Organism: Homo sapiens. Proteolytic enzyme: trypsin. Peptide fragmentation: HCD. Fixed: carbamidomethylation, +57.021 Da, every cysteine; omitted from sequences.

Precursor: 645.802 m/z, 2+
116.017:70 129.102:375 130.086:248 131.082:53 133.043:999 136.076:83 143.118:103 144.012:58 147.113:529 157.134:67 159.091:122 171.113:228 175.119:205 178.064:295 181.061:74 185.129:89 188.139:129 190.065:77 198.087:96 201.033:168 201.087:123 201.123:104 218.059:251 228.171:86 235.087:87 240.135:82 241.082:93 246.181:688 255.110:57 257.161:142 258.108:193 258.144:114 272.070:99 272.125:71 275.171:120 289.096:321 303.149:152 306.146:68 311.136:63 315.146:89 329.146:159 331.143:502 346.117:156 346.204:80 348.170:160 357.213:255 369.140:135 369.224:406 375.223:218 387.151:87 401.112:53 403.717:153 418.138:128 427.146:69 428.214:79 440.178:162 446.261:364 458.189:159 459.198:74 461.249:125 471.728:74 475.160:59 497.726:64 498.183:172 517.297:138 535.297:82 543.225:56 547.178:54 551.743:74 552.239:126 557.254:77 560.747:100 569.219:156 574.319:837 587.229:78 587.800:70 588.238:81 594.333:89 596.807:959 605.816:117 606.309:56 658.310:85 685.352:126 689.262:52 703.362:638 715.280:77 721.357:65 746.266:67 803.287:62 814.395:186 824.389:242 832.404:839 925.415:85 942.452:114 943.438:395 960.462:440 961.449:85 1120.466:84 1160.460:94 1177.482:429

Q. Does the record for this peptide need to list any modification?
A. None to report.

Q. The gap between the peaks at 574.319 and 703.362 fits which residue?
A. With a residue mass of 129.043, glutamate (E) matches the gap of 129.043.

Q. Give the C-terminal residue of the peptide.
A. K, lysine.

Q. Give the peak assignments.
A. {"129.102": "y1-H2O", "130.086": "y1-NH3", "133.043": "immonium C(cam)", "143.118": "a2", "147.113": "y1", "171.113": "b2", "190.065": "int GC-CO", "201.087": "int AE", "218.059": "int GC", "228.171": "y2-H2O", "246.181": "y2", "258.108": "int QE", "272.125": "int AAE", "289.096": "int CQ", "303.149": "a3", "329.146": "int EGAA", "331.143": "b3", "346.117": "int GCQ", "357.213": "y3-H2O", "369.140": "int QEE-H2O", "375.223": "y3", "387.151": "int QEE", "418.138": "int CQE", "446.261": "y4", "459.198": "b4", "471.728": "y9-H2O(2+)", "475.160": "int GCQE", "517.297": "y5", "547.178": "int CQEE", "551.743": "y10-H2O(2+)", "552.239": "y10-NH3(2+)", "560.747": "y10(2+)", "574.319": "y6", "588.238": "b5", "685.352": "y7-H2O", "703.362": "y7", "814.395": "y8-H2O", "832.404": "y8", "942.452": "y9-H2O", "943.438": "y9-NH3", "960.462": "y9"}

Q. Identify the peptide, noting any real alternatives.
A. {"LGCQEEGAAEVK": "high"}

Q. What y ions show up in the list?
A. y1, y2, y3, y4, y5, y6, y7, y8, y9 and y10.

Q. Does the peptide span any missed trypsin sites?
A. No missed sites.